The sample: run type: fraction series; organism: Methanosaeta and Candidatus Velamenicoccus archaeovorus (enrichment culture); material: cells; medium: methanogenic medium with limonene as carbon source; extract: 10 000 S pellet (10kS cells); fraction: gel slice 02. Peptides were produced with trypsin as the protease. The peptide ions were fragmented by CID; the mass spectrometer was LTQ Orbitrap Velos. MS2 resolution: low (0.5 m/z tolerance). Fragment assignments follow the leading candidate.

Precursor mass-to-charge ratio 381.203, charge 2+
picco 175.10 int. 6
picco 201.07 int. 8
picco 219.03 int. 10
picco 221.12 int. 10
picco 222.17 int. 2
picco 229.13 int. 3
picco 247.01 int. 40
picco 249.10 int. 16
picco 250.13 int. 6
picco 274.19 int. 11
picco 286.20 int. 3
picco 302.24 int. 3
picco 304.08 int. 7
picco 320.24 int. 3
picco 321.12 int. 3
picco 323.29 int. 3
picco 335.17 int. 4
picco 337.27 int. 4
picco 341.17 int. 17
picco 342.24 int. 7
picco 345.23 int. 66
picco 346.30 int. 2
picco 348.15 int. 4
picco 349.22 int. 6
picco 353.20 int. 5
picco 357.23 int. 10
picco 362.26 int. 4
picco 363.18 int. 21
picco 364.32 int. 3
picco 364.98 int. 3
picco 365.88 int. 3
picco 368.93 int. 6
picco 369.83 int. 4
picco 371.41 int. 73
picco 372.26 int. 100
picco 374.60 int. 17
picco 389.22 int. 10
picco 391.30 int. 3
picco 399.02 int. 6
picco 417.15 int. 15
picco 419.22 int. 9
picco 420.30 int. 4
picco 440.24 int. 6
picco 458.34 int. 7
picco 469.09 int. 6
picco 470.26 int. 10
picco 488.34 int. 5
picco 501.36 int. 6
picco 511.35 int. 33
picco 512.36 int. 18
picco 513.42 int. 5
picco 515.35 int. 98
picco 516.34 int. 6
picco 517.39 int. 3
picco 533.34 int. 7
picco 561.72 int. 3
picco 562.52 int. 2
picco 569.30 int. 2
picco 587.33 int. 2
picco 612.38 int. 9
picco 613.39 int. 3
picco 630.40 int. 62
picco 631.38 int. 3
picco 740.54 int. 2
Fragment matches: 175.10 -> y1; 219.03 -> a2; 229.13 -> b2-H2O; 247.01 -> b2; 274.19 -> y2; 304.08 -> b3; 345.23 -> y3; 372.26 -> p-H2O++; 389.22 -> a4; 417.15 -> b4; 458.34 -> y4; 470.26 -> b5-H2O; 488.34 -> b5; 515.35 -> y5; 516.34 -> y5 iso1; 569.30 -> b6-H2O; 587.33 -> b6; 612.38 -> y6-H2O; 630.40 -> y6; 631.38 -> y6 iso1
ID: MDGLAVR - almost certain, 99%
Elemental formula: C31H56N10O10S
Theoretical neutral mass: 760.3902 Da
Matched intensity: 56%
Bond coverage: 6 of 6
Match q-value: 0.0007
Measured neutral mass: 760.391 Da
Residues whose order the peaks leave open: none